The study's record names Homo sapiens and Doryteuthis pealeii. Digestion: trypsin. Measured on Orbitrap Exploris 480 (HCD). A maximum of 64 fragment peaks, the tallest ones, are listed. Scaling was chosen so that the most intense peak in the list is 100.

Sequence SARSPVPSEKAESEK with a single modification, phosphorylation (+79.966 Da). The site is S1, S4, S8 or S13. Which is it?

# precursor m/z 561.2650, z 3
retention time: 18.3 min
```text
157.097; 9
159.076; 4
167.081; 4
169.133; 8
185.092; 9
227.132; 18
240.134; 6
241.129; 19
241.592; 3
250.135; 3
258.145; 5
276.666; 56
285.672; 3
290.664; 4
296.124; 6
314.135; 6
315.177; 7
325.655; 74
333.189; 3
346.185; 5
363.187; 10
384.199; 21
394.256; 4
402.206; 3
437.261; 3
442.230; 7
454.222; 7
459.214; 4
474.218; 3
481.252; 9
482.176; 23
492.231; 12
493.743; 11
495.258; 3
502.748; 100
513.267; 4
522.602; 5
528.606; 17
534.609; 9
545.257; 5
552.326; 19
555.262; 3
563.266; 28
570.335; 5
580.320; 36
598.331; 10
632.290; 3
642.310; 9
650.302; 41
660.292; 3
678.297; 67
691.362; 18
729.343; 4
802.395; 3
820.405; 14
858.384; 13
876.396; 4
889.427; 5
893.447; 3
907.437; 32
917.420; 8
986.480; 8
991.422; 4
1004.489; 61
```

S4 is the modified position, so the peptide reads SARS[Phospho]PVPSEKAESEK. S4, not S1, is consistent with b2 at 159.076 and b3 at 315.177. On the basis of y9(2+) at 502.748, b6 at 678.297 and y9 at 1004.489, the site that fits is S4, not S8. The ion evidence from y9(2+) at 502.748, b6 at 678.297 and y9 at 1004.489 matches a modified S4 and not a modification on S13.

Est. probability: 98%
Ion assignments: internal PS-28 157.097, b2 159.076, internal PS-18 167.081, internal PS 185.092, b5-98(2+) 241.129, b4(2+) 241.592, y2-18 258.145, b6-98(2+) 290.664, internal PSE-18 296.124, internal PSE 314.135, b3 315.177, y6(2+) 346.185, y3 363.187, b4-98 384.199, internal PSEK 442.230, y8(2+) 454.222, y4-18 474.218, b5-98 481.252, b4 482.176, y4 492.231, y9-18(2+) 493.743, y9(2+) 502.748, internal PSEKA 513.267, precursor-98(3+) 528.606, y5-18 545.257, precursor-18(3+) 555.262, y5 563.266, b6-98 580.320, internal PSEKAE 642.310, a6 650.302, b6 678.297, y6 691.362, y7-18 802.395, y7 820.405, y8-18 889.427, b9-98 893.447, y8 907.437, y9-18 986.480, b9 991.422, y9 1004.489